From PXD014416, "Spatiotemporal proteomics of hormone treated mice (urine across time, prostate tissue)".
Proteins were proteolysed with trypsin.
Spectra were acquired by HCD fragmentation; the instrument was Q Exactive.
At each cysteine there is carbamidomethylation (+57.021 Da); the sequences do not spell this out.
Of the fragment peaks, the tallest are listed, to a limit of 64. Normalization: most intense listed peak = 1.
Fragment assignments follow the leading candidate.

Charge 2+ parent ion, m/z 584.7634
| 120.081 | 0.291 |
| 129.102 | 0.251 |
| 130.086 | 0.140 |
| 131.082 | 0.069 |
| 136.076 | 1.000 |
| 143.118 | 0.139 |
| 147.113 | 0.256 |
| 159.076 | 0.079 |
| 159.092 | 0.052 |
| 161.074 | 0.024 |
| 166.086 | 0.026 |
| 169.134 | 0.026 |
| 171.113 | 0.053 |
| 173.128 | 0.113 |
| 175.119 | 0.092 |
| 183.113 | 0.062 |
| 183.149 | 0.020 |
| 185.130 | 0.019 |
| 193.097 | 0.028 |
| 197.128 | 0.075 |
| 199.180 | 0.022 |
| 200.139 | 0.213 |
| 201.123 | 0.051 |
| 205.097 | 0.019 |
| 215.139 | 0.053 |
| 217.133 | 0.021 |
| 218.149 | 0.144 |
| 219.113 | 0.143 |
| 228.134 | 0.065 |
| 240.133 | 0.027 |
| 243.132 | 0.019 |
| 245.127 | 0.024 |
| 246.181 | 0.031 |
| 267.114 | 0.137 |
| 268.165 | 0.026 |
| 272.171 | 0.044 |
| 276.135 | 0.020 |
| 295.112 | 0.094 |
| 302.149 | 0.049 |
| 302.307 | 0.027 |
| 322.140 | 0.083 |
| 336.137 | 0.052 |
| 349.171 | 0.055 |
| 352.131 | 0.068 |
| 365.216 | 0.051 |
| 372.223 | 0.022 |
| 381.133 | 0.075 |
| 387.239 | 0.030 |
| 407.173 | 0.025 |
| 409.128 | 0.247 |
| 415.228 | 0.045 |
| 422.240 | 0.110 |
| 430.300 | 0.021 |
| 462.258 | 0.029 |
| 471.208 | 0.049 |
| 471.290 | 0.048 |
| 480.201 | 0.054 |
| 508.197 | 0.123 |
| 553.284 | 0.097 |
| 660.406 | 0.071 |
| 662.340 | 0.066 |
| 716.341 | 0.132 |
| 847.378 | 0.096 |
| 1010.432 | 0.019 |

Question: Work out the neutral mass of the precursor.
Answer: The neutral mass is 1167.512 Da, from (m/z − 1.00728) × 2.

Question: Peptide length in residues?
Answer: The peptide has 10 residues.

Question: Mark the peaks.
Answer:
- 147.113: y1
- 218.149: y2
- 365.216: y3
- 422.240: y4
- 553.284: y5
- 716.341: y6
- 847.378: y7
- 1010.432: y8
- 159.076: b2
- 322.140: b3
- 129.102: y1-H2O
- 130.086: y1-NH3
- 200.139: y2-H2O
- 201.123: y2-NH3
- 131.082: a2
- 205.097: internal GF
- 219.113: internal FA
- 267.114: internal YM-CO
- 276.135: internal GFA
- 295.112: internal YM
- 336.137: internal MGF
- 352.131: internal GYM
- 407.173: internal MGFA
- 120.081: imm(F)
- 136.076: imm(Y)

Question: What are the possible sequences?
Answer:
#1 TGYMYMGFAK	firm, 99%

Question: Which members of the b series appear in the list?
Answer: b2 and b3.